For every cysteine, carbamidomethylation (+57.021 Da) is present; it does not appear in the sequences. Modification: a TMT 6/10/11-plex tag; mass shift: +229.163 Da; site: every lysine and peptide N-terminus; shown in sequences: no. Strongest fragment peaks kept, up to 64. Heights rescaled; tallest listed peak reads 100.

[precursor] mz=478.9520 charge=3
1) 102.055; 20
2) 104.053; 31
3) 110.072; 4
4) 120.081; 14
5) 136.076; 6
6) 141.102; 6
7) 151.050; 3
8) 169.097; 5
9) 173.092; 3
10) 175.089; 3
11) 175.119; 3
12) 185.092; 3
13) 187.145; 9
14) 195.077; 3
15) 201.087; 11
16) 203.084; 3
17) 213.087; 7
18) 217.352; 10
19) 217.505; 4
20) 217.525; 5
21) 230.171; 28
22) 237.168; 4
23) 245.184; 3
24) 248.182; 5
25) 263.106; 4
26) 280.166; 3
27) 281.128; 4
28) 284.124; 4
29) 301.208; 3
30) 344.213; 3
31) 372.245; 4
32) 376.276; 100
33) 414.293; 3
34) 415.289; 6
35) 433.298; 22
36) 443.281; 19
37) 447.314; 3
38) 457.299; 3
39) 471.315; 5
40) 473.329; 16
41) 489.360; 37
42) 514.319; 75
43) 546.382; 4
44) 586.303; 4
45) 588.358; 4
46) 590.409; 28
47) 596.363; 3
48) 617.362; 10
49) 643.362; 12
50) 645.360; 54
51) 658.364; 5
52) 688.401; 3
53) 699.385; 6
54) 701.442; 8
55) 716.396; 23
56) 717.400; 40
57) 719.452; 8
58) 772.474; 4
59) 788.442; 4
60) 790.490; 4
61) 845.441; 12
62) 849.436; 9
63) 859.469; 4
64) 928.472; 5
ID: GGVAMAETLK, confident
Mods: only the fixed ones | Formula: C57[13C]8H113N13[15N]2O18S | Calculated monoisotopic mass: 1433.8318 Da | Precursor mass error: +1.7 ppm | Intensity explained: 66% | Cleavages seen: 8 of 9 | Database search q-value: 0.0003 | Observed mass: 1433.834 Da | Order not shown by the fragments: G1-G2
Ion assignments: immonium E (102.055) | immonium M (104.053) | internal AE-CO (173.092) | internal AM-CO (175.089) | internal AE (201.087) | internal AM (203.084) | tag ion (230.171) | y2^2+ (245.184) | b2 (344.213) | y1 (376.276) | a3 (415.289) | b3 (443.281) | y2 (489.360) | b4 (514.319) | y3 (590.409) | a5 (617.362) | b5 (645.360) | a6 (688.401) | y4-H2O (701.442) | b6 (716.396) | y4 (719.452) | y5-H2O (772.474) | y5 (790.490) | b7 (845.441) | b8-H2O (928.472)

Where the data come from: Sample source (organism): Rattus norvegicus. Sample conditions: material: adenohypophysis; multiplexed conditions: negative control and GnRH (gonadorelin) treated. Cleaved with trypsin. Precursors were fragmented using HCD; instrument: Q Exactive HF.